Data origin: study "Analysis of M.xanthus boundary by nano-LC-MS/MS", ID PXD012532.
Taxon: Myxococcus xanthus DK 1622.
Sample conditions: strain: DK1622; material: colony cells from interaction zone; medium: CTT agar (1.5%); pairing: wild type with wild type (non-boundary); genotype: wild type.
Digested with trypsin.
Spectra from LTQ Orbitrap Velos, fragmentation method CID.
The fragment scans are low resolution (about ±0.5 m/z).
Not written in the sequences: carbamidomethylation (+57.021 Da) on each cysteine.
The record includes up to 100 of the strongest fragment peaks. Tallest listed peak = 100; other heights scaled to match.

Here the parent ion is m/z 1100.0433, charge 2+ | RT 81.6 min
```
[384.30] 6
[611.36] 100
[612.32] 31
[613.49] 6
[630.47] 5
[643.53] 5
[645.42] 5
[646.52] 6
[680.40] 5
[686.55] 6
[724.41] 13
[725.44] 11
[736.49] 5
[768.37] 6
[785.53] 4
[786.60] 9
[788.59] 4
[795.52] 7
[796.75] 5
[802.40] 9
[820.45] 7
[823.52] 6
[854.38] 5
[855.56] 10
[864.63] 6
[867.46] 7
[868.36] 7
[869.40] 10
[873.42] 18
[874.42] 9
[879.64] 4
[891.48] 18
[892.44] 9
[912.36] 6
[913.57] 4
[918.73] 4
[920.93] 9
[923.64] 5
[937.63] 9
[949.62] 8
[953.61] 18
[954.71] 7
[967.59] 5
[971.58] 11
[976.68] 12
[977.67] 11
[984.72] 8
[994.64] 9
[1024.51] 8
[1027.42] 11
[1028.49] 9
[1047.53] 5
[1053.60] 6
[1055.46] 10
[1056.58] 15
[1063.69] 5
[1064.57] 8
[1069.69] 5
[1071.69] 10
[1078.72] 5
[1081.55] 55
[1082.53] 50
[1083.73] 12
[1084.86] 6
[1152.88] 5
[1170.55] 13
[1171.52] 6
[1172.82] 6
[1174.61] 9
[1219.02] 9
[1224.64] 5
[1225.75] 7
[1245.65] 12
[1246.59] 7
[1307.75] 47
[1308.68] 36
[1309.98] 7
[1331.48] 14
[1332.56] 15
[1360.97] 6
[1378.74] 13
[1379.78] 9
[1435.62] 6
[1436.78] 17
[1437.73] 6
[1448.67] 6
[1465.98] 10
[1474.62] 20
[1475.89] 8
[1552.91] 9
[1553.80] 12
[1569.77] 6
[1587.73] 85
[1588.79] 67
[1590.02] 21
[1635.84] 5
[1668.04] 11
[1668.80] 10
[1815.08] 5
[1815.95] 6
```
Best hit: FVHFDSSAPDAASAALPPELR at M+1, probability 0.90
Bond coverage: 11 of 20
Protein's organism: Myxococcus xanthus
Annotated peaks: 384.30 [b3+] | 611.36 [y5+] | 612.32 [y5+ isotope] | 724.41 [y6+] | 795.52 [y7+] | 802.40 [b7-H2O+] | 820.45 [b7+] | 873.42 [b8-H2O+] | 874.42 [b8-H2O+ isotope] | 891.48 [b8+] | 892.44 [b8+ isotope] | 953.61 [y9+] | 954.71 [y9+ isotope] | 976.68 [y19++] | 1024.51 [y10+] | 1174.61 [b11+] | 1245.65 [b12+] | 1246.59 [b12+ isotope] | 1307.75 [y13+] | 1308.68 [y13+ isotope] | 1332.56 [b13+] | 1378.74 [y14+] | 1379.78 [y14+ isotope] | 1448.67 [y15-NH3+] | 1474.62 [b15+] | 1552.91 [y16+] | 1569.77 [b16-H2O+] | 1587.73 [b16+] | 1588.79 [b16+ isotope]